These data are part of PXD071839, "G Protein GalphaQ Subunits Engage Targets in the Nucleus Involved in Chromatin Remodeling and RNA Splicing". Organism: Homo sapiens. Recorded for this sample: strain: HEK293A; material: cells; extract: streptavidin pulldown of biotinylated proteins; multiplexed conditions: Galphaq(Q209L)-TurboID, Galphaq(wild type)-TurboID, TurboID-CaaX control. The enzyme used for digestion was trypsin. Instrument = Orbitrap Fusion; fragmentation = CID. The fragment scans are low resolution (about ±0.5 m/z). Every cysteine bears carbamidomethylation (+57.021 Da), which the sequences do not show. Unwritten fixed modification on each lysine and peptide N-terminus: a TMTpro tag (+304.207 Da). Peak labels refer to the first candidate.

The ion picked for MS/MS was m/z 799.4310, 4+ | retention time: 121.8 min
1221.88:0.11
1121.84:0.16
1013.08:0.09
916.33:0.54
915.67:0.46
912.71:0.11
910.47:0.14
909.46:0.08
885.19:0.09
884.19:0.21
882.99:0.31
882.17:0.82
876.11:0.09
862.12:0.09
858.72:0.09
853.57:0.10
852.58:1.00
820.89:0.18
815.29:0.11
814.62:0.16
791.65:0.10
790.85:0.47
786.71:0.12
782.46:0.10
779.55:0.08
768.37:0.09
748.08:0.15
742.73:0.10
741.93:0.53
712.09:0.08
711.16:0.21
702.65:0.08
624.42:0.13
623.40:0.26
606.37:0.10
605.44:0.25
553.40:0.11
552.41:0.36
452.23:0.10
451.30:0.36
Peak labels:
m/z 451.30: y_1 +K
m/z 552.41: y_2 +T
m/z 623.40: y_3 +A
m/z 711.16: b_7²⁺
m/z 790.85: b_8²⁺ +C
m/z 912.71: b_10²⁺ +WG
m/z 452.23: y_1 M+1
m/z 553.40: y_2 M+1
m/z 624.42: y_3 M+1
Top hit: KQQGEQICWGGSSSVMSLATK 90%
Modifications: only the fixed ones
Elemental formula: C119[13C]21H231N31[15N]6O42S2
Theoretical neutral mass: 3193.7045 Da
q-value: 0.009
Source protein: HAUS augmin-like complex subunit 7 (HAUS7, Q99871)
Location: 331-351